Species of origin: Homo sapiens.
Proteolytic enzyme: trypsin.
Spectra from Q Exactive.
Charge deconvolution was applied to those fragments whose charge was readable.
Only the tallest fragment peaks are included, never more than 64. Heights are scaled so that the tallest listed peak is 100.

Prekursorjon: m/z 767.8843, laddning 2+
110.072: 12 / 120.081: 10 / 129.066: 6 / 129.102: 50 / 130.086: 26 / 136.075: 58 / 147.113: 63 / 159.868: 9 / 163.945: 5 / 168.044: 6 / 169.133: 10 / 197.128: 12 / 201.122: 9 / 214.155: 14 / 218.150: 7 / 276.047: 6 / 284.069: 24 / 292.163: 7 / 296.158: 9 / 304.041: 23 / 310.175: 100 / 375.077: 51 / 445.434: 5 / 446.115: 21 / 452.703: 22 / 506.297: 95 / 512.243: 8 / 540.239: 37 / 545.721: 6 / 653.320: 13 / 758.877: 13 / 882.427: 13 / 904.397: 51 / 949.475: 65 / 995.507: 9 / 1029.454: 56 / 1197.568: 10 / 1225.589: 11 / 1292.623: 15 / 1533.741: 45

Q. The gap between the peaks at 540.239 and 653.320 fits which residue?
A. Measured gap 113.081 versus residue mass 113.084: a match to leucine or isoleucine (L/I).

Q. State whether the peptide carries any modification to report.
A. Negative.

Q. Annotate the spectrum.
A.
* 147.113 = y1 +K
* 310.175 = y2 +Y
* 506.297 = y4 +PV
* 882.427 = y7 +NFD
* 995.507 = y8 +I
* 201.122 = b2 +VT
* 540.239 = b5 +SDH
* 653.320 = b6 +I
* 1029.454 = b9 +NFD
* 1225.589 = b11 +PV
* 129.102 = y1-H2O
* 130.086 = y1-NH3
* 292.163 = y2-H2O
* 512.243 = a5
* 758.877 = p-H2O++
* 169.133 = internal PV-CO
* 197.128 = internal PV
* 110.072 = immonium H
* 120.081 = immonium F
* 136.075 = immonium Y

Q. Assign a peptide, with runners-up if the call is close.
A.
* VTSDHINFDPVYK, 0.90

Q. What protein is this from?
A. Interleukin-6 receptor subunit beta (IL6ST, P40189), residues 207 to 219.

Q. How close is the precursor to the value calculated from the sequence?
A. Error in ppm: +5.0 (calculated m/z 767.8805).